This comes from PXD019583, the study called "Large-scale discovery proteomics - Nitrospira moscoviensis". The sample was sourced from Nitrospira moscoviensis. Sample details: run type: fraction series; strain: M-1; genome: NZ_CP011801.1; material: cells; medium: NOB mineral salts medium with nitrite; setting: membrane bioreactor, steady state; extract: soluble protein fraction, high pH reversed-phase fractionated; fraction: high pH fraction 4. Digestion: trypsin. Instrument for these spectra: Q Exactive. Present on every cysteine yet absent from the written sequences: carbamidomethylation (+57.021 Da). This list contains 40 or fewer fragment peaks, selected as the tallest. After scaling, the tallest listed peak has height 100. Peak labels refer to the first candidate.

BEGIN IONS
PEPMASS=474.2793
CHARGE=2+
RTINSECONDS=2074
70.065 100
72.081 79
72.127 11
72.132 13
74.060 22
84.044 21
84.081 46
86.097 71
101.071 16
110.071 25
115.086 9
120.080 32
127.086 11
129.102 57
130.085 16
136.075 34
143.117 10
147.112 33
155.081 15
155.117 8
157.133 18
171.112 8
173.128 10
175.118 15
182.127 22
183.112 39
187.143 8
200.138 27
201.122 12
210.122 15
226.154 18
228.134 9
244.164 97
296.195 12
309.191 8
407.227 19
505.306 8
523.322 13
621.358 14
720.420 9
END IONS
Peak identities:
70.065: imm. P
244.164: y2
72.081: imm. V
86.097: imm. L/I
129.102: y1-H2O
84.081: imm. K-NH3
183.112: internal-VT-H2O
136.075: imm. Y
147.112: y1
200.138: a2
74.060: imm. T
84.044: imm. Q-NH3
407.227: y3
226.154: y2-H2O
130.085: y1-NH3
101.071: a1
210.122: b2-H2O
621.358: y5
523.322: b5-H2O
201.122: internal-VT
173.128: internal-VT-CO
720.420: y6
228.134: b2
309.191: b3-H2O
Peptide: QVVTLYPK 99%
PTMs: none
Calculated monoisotopic mass: 946.5488 Da
Species: Nitrospira moscoviensis
Residues whose order the peaks leave open: Q1-V2, T4-L5